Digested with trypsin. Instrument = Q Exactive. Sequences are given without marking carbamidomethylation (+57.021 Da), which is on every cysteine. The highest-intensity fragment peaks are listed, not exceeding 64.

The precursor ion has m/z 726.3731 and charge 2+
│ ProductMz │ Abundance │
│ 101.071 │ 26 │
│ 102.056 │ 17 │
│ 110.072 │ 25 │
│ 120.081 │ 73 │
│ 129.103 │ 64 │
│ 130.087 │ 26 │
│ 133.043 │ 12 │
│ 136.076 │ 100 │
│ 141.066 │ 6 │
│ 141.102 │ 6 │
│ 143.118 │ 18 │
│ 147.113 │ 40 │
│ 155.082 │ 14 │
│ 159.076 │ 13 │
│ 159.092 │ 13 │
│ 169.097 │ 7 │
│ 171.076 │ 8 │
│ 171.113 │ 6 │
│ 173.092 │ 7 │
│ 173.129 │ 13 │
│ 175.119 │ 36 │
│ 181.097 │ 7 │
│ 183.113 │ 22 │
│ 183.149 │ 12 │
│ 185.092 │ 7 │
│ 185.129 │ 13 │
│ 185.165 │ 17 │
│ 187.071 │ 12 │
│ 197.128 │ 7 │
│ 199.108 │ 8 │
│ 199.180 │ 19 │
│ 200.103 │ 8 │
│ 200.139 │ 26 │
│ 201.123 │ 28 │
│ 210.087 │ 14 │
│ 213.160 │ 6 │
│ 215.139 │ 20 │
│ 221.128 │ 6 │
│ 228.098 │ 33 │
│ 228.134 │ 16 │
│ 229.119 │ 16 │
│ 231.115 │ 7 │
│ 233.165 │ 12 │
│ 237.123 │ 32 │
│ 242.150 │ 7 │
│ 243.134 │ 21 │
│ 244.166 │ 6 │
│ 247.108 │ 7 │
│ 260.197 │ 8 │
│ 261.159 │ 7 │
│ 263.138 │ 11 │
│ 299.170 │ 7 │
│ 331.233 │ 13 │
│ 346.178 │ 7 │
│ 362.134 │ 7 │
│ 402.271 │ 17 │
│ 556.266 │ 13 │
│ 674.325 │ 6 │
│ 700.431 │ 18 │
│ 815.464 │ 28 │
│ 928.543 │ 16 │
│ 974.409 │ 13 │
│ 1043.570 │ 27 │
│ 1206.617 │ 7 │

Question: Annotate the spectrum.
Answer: 129.103: y1-H2O, 130.087: y1-NH3, 136.076: Imm-Y, 147.113: y1, 228.098: b3-H2O, 260.197: y2, 299.170: internal ANL, 331.233: y3, 402.271: y4, 700.431: y7, 815.464: y8, 928.543: y9, 1043.570: y10, 1206.617: y11

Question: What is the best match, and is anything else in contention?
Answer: GSTYDLDANLAALK - 98%

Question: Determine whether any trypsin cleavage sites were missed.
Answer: None were missed.

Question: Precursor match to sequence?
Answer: We calculate m/z 726.3725, so the error is +0.9 ppm.

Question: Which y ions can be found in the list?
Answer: y1, y2, y3, y4, y7, y8, y9, y10 and y11.